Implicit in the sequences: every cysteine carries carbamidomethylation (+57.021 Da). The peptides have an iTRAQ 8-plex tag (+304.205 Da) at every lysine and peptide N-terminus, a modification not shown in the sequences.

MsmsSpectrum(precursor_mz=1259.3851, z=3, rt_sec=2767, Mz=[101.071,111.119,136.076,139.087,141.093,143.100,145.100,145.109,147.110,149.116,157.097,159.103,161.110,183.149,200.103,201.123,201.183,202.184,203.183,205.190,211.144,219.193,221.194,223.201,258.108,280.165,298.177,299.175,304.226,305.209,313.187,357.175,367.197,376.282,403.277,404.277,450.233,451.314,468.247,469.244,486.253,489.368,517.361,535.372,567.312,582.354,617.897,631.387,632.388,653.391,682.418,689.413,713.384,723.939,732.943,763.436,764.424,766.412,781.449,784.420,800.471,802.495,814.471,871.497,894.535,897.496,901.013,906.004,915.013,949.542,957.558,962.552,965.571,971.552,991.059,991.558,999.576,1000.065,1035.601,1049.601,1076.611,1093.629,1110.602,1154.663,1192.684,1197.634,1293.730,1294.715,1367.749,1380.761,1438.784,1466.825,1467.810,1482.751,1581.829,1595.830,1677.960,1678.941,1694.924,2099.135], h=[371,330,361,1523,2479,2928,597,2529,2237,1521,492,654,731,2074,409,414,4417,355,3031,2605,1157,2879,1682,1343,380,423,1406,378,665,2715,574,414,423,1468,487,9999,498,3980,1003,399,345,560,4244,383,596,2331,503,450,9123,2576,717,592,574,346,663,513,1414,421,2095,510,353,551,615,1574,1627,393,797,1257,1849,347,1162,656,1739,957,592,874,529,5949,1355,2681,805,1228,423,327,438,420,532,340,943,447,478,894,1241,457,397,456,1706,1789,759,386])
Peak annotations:
| m/z | ion |
|---|---|
| 451.314 | y1 |
| 582.354 | y2 |
| 653.391 | y3 |
| 781.449 | y4 |
| 894.535 | y5 |
| 965.571 | y6 |
| 1093.629 | y7 |
| 1192.684 | y8 |
| 1293.730 | y9 |
| 1380.761 | y10 |
| 1467.810 | y11 |
| 1677.960 | y13 |
| 404.277 | b1 |
| 517.361 | b2 |
| 632.388 | b3 |
| 689.413 | b4 |
| 802.495 | b5 |
| 617.897 | b6(2+) |
| 682.418 | b7(2+) |
| 732.943 | b8(2+) |
| 814.471 | b9(2+) |
| 871.497 | b10(2+) |
| 915.013 | b11(2+) |
| 971.552 | b12(2+) |
| 1000.065 | b13(2+) |
| 1049.601 | b14(2+) |
| 1154.663 | b16(2+) |
| 763.436 | y4-18 |
| 764.424 | y4-17 |
| 1076.611 | y7-17 |
| 1197.634 | y20-18(2+) |
| 723.939 | b8-18(2+) |
| 906.004 | b11-18(2+) |
| 962.552 | b12-18(2+) |
| 991.059 | b13-18(2+) |
| 991.558 | b13-17(2+) |
| 376.282 | a1 |
| 489.368 | a2 |
| 157.097 | GV internal |
| 183.149 | PI-28 internal |
| 200.103 | QA internal |
| 201.123 | SL internal |
| 211.144 | PI internal |
| 280.165 | PIS-18 internal |
| 298.177 | PIS internal |
| 313.187 | QAI internal |
| 486.253 | PISST internal |
| 101.071 | Imm-Q |
| 136.076 | Imm-Y |
| 305.209 | tag ion |
Candidate peptides: {"VLN[Deamidated]GLKETYNSLGVPISSTVQAIQAMK with an M+1 precursor": "90%"}
PTMs: deamidation on N3
Molecular formula: C147[13C]21H284N41[15N]3O50S
Theoretical neutral mass: 3774.1369 Da
Matched intensity: 61%
Bonds covered: 25 of 26
From protein: Allophycocyanin beta subunit (apcB, B0JRU8)
Organism: Microcystis aeruginosa
Precursor neutral mass: 3775.133 Da (M+1 peak)
Order not shown by the fragments: P15-I16

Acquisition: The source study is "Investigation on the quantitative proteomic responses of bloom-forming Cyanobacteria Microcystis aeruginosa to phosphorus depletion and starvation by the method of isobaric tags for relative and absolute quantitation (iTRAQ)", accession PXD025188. Sample: Microcystis aeruginosa. Recorded for this sample: strain: FACHB-905; material: cells; medium: BG-11 with varied phosphorus; time: 7 days; mixed conditions: phosphorus 5.4 mg/L (2 replicates), 0.054 mg/L (3 replicates), 0 mg/L (3 replicates); fraction: SCX fraction 9. The proteins underwent trypsin digestion. The mass spectrometer used was Q Exactive HF, with HCD as the fragmentation method.